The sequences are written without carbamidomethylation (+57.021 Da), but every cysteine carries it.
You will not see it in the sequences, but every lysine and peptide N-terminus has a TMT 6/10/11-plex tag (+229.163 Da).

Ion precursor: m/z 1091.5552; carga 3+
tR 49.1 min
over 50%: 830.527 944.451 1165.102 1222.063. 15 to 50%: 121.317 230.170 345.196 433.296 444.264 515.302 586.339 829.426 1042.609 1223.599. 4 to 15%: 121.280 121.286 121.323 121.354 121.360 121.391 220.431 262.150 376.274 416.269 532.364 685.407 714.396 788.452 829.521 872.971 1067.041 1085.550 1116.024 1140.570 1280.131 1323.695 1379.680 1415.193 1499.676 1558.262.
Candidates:
* DVAAQDDPVGAMETMWQRPN(deam)GLQVGK - very high, 99%
Chemical formula: C135[13C]8H228N36[15N]2O45S2
Calculated mass: 3271.6371 Da
Error: +2.0 ppm
Matched intensity: 80%
Bonds covered: 14 of 25
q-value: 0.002
Protein match: Gamma-glutamyl phosphate reductase (proA, A0ABX6NCR7)
Position in protein: 90-115
Order not shown by the fragments: P8-V9, G10-E13, T14-R18, P19-N20, G21-Q23
Peak annotations:
* 230.17 = tag ion
* 345.20 = b1
* 376.27 = y1
* 416.27 = a2
* 433.30 = y2
* 444.26 = b2
* 515.30 = b3
* 532.36 = y3
* 586.34 = b4
* 714.40 = b5
* 829.43 = b6
* 830.53 = y6
* 872.97 = y13(2+)
* 944.45 = b7
* 1042.61 = y8
* 1067.04 = y17(2+)
* 1085.55 = precursor-H2O(3+)
* 1116.02 = b18(2+)
* 1140.57 = b9
* 1165.10 = y19(2+)
* 1222.06 = b20(2+)
* 1280.13 = y21(2+)
* 1379.68 = y23(2+)
* 1415.19 = y24(2+)

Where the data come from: Organism of origin: Oceanidesulfovibrio marinus. The sample: run type: fraction series; strain: CS1; material: cells. Proteins were digested with trypsin. Acquired on Q Exactive Plus with HCD.